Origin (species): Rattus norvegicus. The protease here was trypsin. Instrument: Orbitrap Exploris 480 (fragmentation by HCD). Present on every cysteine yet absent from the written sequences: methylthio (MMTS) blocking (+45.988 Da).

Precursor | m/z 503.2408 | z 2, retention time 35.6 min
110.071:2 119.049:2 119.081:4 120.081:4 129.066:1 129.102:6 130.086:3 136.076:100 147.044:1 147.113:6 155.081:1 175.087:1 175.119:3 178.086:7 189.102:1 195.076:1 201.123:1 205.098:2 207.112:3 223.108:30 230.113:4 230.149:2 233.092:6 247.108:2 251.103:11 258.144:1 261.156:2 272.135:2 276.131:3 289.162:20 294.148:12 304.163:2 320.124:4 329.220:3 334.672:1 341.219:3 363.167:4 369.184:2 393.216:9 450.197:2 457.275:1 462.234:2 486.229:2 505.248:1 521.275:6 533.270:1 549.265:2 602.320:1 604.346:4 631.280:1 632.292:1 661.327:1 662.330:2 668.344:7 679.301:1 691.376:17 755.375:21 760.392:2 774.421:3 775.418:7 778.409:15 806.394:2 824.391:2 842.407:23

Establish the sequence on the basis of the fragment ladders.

From precursor m/z 503.2408 and charge 2+, the neutral mass comes to 1004.467 Da.

y ions in order from the C-terminus, measured from water plus a proton (19.018):
y1 147.113: +128.095 = K
y2 294.148: +147.035 = M(+15.99)
y3 393.216: +99.068 = V
y4 521.275: +128.059 = Q
y5 668.344: +147.069 = F
y6 755.375: +87.031 = S
y7 842.407: +87.032 = S
From: last y ion; to: whole peptide (MH+); difference: 163.07 = Y

Record: peptide YSSFQVM[+15.9949]K, matched; mass 1004.464 Da, calculated.

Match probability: 0.99
Interpreted peaks: immonium Y 136.08, a2 223.11, y7 842.41, y6 755.38, y6-CH4SO 691.38, y7-CH4SO 778.41, y2 294.15, b2 251.10, y3 393.22, y5 668.34, y4 521.28, y1 147.11, b2-H2O 233.09, y1-H2O 129.10, immonium F 120.08, b3-H2O 320.12, internal SFQ 363.17, y5-CH4SO 604.35, y1-NH3 130.09, y3-CH4SO 329.22, y6-H2O^2 369.18, internal SFQV 462.23, y2-CH4SO 230.15, y7-H2O 824.39, internal SSFQ 450.20, y4-CH4SO 457.28, y5^2 334.67